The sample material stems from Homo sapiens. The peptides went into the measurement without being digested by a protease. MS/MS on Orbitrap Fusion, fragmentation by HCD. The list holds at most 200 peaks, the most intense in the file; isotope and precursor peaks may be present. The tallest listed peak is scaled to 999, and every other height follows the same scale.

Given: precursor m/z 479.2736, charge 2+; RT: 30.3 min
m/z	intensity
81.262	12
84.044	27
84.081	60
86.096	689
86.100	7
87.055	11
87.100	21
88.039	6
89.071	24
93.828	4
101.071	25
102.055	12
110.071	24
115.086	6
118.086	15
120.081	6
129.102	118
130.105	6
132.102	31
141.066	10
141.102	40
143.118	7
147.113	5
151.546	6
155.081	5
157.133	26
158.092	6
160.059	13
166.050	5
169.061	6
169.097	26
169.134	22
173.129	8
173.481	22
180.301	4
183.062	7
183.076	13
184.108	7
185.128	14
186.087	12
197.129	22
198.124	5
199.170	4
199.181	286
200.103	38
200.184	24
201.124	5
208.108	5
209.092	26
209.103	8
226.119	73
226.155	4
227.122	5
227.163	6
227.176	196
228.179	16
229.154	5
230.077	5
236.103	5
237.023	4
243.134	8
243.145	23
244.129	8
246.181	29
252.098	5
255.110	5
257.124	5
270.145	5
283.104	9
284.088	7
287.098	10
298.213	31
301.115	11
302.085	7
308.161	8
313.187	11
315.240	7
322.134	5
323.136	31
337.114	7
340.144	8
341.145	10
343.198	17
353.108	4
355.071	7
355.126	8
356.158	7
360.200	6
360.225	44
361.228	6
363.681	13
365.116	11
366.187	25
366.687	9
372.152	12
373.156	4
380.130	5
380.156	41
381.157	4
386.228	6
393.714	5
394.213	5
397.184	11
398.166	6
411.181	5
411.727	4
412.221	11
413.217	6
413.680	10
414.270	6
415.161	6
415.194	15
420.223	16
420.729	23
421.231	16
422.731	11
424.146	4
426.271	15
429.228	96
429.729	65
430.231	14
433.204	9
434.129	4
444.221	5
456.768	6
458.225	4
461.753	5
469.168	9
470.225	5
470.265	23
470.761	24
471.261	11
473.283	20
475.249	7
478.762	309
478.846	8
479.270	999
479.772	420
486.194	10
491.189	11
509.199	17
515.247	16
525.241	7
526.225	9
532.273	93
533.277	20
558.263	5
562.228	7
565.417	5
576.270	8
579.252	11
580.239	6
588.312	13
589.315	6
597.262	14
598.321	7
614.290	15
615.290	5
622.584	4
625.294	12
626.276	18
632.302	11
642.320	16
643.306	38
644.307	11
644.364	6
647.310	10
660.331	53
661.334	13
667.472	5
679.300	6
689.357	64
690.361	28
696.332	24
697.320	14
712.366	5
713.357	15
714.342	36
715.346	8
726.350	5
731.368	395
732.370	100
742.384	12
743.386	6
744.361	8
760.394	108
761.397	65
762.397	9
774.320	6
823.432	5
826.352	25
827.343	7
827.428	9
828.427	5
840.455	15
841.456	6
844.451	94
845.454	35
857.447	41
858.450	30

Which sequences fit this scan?
ILAQGDNKV
Confidence in the match: confident

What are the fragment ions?
- 84.044: immonium Q-NH3
- 84.081: immonium K-NH3
- 86.096: immonium L/I
- 87.055: immonium N
- 87.100: immonium L/I+i
- 88.039: immonium D
- 101.071: immonium Q
- 118.086: y(1)
- 157.133: int(LA-CO)
- 158.092: int(QG-CO)
- 185.128: int(LA)
- 186.087: int(QG)
- 199.181: a(2)
- 200.103: int(AQ)
- 200.184: a(2)+i
- 227.176: b(2)
- 228.179: b(2)+i
- 229.154: y(2)-NH3
- 230.077: int(DN)
- 243.145: int(NK)
- 246.181: y(2)
- 257.124: int(AQG)
- 287.098: int(GDN)
- 298.213: b(3)
- 301.115: int(QGD)
- 313.187: int(LAQ)
- 343.198: y(3)-NH3
- 360.225: y(3)
- 361.228: y(3)+i
- 366.187: y(7)^2
- 366.687: y(7)^2+i
- 372.152: int(AQGD)
- 373.156: int(AQGD)+i
- 411.727: b(8)-H2O^2
- 412.221: b(8)-NH3^2
- 415.194: int(GDNK)
- 420.729: b(8)^2
- 421.231: b(8)^2+i
- 422.731: y(8)^2
- 426.271: b(4)
- 458.225: y(4)-NH3
- 470.265: p-H2O^2
- 470.761: p-NH3^2
- 471.261: p-NH3^2+i
- 475.249: y(4)
- 479.270: p^2
- 479.772: p^2+i
- 515.247: y(5)-NH3
- 532.273: y(5)
- 533.277: y(5)+i
- 598.321: b(6)
- 642.320: y(6)-H2O
- 643.306: y(6)-NH3
- 644.307: y(6)-NH3+i
- 660.331: y(6)
- 661.334: y(6)+i
- 712.366: b(7)
- 713.357: y(7)-H2O
- 714.342: y(7)-NH3
- 715.346: y(7)-NH3+i
- 731.368: y(7)
- 732.370: y(7)+i
- 823.432: b(8)-NH3
- 827.428: y(8)-NH3
- 828.427: y(8)-NH3+i
- 840.455: b(8)
- 841.456: b(8)+i
- 844.451: y(8)
- 845.454: y(8)+i